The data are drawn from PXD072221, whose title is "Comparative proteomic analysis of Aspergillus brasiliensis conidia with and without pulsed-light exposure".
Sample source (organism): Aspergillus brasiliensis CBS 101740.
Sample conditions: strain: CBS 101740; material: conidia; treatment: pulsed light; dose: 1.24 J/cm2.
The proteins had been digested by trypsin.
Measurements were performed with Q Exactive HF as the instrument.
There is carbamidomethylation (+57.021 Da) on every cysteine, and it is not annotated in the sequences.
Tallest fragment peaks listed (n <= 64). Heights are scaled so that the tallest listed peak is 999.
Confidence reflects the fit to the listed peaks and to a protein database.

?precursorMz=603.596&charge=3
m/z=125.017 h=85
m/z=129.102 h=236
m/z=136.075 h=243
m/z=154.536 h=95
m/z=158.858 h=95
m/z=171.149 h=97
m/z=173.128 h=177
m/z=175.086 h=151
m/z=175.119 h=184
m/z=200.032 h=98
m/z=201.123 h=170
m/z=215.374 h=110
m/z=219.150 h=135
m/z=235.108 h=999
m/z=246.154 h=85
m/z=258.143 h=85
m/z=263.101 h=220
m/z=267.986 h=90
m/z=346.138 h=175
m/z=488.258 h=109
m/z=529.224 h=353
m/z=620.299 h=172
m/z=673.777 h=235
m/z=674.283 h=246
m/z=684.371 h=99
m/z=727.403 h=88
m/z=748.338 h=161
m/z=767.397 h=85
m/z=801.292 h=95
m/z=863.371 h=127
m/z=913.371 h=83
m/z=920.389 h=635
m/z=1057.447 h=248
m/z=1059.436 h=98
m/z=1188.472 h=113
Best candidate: DFTVSAMHGDMEQGQR
Confidence in the match: 0.99
Runners-up: none
Mods: none
Theoretical neutral mass: 1807.7618 Da
Share of listed intensity explained: 65%
Bonds covered: 9 of 15
From protein: RNA helicase (ASPBRDRAFT_378472, A0A1L9UVV3)
Residues: 254-269
Measured neutral mass: 1807.766 Da
Order not fixed by the main ion series: D1-F2, T3-V4, S5-A6, M11-E12, Q13-Q15
Peak identities:
235.11  a2
920.39  y8
529.22  y9++
1057.45  y9
674.28  y12++ M+1
673.78  y12++
263.10  b2
175.12  y1
173.13  internal TV-CO
346.14  b3-H2O
201.12  internal TV
748.34  y6
863.37  y7
1188.47  y10
488.26  y4
258.14  internal VSA